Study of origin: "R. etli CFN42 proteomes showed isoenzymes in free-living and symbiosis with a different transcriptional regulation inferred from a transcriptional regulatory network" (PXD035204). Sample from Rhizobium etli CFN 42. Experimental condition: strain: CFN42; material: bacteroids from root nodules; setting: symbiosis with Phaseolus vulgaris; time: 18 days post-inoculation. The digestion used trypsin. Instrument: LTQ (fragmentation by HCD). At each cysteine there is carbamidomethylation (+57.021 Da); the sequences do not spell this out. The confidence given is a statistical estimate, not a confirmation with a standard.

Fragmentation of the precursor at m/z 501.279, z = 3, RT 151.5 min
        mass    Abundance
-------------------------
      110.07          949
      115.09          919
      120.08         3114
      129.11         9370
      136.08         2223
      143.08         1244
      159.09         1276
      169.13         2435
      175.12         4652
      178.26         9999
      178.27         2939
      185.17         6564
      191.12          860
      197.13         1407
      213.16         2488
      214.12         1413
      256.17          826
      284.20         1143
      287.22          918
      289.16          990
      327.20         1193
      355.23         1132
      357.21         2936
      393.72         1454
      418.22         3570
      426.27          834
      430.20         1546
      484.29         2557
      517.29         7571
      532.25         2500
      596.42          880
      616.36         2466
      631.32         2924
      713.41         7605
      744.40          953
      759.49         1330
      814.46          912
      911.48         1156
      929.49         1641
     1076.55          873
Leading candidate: VIAAAFDTPVVGWR
Confidence in the match: confident, 99%
Elemental formula: C71H108N18O18; Monoisotopic mass: 1500.8089 Da; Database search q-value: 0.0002; From protein: Alpha-1,4 glucan phosphorylase (glgP, Q2K488); Residues: 221-234; Organism: Rhizobium etli
Assignments:
y6 713.41
y4 517.29
a2 185.17
y1 175.12
y3 418.22
imm F 120.08
y6²⁺ 357.21
b2 213.16
y5 616.36
int PV-CO 169.13
y8 929.49
int AAA 214.12
int PV 197.13
imm W 159.09
int AA 143.08
int IAAA 327.20
y8-H2O 911.48
b3 284.20
b4 355.23
int AA-CO 115.09
y7 814.46
y9 1076.55
b5 426.27
int IAA 256.17